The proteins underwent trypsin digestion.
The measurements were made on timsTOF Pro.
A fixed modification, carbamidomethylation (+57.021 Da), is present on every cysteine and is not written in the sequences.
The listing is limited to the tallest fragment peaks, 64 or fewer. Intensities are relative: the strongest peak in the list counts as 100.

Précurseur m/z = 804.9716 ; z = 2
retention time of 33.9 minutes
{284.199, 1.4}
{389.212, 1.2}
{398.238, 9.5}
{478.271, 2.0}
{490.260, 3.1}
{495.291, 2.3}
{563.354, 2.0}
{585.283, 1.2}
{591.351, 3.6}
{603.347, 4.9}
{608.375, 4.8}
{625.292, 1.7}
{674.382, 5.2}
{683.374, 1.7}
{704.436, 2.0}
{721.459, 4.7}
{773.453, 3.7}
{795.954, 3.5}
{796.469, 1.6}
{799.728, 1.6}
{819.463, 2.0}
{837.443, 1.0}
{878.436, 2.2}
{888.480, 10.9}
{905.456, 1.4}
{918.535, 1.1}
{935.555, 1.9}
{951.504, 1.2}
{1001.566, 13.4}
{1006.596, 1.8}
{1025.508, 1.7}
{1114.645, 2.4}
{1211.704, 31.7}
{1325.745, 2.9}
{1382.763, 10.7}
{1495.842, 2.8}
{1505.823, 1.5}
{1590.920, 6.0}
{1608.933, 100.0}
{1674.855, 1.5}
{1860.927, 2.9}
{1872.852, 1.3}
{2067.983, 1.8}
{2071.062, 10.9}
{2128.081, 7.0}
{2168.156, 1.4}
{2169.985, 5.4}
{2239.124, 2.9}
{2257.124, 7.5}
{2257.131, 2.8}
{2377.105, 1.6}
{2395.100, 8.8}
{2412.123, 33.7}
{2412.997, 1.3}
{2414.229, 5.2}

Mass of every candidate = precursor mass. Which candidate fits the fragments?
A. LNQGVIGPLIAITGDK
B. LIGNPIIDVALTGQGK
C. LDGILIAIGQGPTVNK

B - LIGNPIIDVALTGQGK.

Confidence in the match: very strong
Interpreted peaks: 284.199: b3; 389.212: y4; 398.238: b4; 478.271: b5-17; 490.260: y5; 495.291: b5; 591.351: b6-17; 603.347: y6; 608.375: b6; 674.382: y7; 683.374: y14-17^2+; 704.436: b7-17; 721.459: b7; 773.453: y8; 795.954: precursor-18^2+; 819.463: b8-17; 888.480: y9; 918.535: b9-17; 935.555: b9; 1001.566: y10; 1006.596: b10; 1114.645: y11; 1211.704: y12; 1325.745: y13; 1382.763: y14; 1495.842: y15; 1608.933: precursor